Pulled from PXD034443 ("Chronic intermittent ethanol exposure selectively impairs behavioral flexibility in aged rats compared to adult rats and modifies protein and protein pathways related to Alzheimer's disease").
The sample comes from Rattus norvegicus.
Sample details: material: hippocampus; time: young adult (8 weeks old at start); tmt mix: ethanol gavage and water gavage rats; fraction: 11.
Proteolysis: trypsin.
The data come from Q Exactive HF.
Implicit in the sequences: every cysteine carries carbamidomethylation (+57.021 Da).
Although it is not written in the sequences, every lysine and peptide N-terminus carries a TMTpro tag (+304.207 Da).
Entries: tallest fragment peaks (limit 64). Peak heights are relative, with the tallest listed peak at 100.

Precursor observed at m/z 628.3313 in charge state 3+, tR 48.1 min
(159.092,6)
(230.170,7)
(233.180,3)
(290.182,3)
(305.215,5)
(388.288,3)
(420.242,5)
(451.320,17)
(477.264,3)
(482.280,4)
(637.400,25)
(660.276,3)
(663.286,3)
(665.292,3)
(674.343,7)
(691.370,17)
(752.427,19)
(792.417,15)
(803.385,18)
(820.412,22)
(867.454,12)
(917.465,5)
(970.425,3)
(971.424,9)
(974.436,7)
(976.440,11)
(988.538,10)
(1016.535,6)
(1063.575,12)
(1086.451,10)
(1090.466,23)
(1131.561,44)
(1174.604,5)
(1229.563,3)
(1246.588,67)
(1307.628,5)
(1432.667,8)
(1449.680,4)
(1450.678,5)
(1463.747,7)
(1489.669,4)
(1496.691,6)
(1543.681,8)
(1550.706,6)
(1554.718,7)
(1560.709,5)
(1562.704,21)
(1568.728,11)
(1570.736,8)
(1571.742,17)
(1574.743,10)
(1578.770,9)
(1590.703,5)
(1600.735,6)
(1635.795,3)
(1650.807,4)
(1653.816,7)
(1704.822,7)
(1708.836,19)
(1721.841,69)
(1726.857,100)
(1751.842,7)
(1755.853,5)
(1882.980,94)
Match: DRDEPVDDWK (prob. 0.99)
Mods: only the fixed ones
Calculated mass: 1881.9718 Da
Mass error: +0.2 ppm
Intensity explained: 49%
Backbone bonds with an ion: 8 of 9
From protein: F-box only protein 6 (Fbxo6, Q923V4)
Protein positions: 58-67
Organism: Rattus norvegicus
Precursor neutral mass: 1881.972 Da
Stretches of unproven order: R2-D3
Peak labels:
* 1882.980 = p
* 1246.588 = b8
* 1131.561 = b7
* 637.400 = y2
* 820.412 = b4
* 752.427 = y3
* 803.385 = b4-NH3
* 451.320 = y1
* 691.370 = b3
* 792.417 = a4
* 1063.575 = y6
* 867.454 = y4
* 988.538 = a6
* 1432.667 = b9
* 1463.747 = y9
* 674.343 = b3-NH3
* 1016.535 = b6
* 159.092 = imm. W
* 420.242 = b1
* 305.215 = intact tag
* 1174.604 = y7-H2O
* 917.465 = b5
* 1229.563 = b8-NH3